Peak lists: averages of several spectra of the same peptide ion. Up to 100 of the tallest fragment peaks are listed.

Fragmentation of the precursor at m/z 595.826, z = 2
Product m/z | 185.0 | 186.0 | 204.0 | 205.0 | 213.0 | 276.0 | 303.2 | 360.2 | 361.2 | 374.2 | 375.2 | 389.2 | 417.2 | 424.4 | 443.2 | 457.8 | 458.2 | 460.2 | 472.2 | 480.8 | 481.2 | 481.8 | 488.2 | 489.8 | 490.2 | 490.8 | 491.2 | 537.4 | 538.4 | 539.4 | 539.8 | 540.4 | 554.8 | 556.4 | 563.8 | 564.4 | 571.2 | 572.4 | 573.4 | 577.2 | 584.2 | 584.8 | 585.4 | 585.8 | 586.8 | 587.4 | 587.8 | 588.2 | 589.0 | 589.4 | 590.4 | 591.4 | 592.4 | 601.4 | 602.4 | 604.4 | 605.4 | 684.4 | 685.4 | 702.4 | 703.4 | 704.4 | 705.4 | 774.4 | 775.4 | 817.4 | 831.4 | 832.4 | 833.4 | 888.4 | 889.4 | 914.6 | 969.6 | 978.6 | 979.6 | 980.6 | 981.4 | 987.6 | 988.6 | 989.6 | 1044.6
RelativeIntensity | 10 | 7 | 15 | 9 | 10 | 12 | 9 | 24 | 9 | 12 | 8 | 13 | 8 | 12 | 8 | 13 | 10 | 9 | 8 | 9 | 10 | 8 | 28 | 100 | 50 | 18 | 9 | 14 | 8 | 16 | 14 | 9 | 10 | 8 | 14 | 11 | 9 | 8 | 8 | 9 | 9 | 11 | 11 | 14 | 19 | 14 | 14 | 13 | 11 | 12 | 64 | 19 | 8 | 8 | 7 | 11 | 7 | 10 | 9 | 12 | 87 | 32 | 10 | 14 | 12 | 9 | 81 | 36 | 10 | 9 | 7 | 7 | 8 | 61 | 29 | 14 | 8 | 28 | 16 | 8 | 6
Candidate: IVM[+15.9949]GAITDAVGK [0.99]
Calculated monoisotopic mass: 1189.6377 Da
Explained intensity: 60%
Bond coverage: 11 of 11
Assignments: y2 (204.0), b2 (213.0), y3 (303.2), b3 (360.2), y4 (374.2), a4 (389.2), b4 (417.2), a5 (460.2), y5-NH3 (472.2), b5 (488.2), y10²⁺ (489.8), y11²⁺ (539.4), precursor-H2O²⁺ (586.8), y6 (590.4), y6 M+1 (591.4), b6 (601.4), b7-H2O (684.4), b7 (702.4), y7 (703.4), y7 M+1 (704.4), y8 (774.4), b8 (817.4), y9 (831.4), y9 M+1 (832.4), b9 (888.4), b9 M+1 (889.4), b10-H2O (969.6), y10 (978.6), y10 M+1 (979.6), b10 (987.6), b10 M+1 (988.6), b11 (1044.6)

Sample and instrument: Sample organism: Danio rerio. Note that fragmentation was by CID. Fragment masses are of low resolution, good to about 0.5 m/z.